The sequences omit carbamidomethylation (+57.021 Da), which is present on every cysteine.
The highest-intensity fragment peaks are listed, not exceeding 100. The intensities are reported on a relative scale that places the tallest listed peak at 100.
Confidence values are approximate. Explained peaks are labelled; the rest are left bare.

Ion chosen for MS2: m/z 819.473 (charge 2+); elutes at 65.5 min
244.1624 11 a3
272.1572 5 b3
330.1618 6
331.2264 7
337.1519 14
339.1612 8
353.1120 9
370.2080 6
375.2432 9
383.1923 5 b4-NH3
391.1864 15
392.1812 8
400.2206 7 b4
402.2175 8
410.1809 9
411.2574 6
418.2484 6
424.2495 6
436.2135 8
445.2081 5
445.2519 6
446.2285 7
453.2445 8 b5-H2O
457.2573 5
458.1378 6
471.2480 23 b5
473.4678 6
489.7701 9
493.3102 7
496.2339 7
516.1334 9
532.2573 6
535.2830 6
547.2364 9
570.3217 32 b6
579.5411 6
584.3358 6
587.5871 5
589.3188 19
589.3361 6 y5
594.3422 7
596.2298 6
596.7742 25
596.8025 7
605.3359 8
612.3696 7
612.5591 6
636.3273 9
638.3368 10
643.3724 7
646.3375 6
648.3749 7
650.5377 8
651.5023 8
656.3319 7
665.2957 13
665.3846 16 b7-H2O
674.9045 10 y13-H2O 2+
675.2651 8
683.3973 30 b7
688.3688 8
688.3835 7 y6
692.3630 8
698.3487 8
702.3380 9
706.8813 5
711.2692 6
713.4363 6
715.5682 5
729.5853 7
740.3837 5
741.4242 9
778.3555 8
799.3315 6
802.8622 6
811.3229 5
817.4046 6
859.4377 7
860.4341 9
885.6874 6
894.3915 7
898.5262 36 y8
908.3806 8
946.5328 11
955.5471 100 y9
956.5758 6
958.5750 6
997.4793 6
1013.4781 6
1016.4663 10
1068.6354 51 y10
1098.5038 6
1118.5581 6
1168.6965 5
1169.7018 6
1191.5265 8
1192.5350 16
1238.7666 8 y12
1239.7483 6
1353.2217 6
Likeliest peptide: ATVQAVLGPLVLETAR
Assignment confidence: 90%
PTMs: none | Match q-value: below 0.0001 | Neutral mass: 1636.931 Da | Residues whose order the peaks leave open: A1-V3, P9-L10, L12-R16

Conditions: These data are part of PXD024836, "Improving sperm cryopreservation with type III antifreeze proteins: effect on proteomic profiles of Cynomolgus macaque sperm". Sample conditions: organism: Macaca fascicularis; material: sperm. Digest: trypsin. Measurements were performed with timsTOF Pro as the instrument.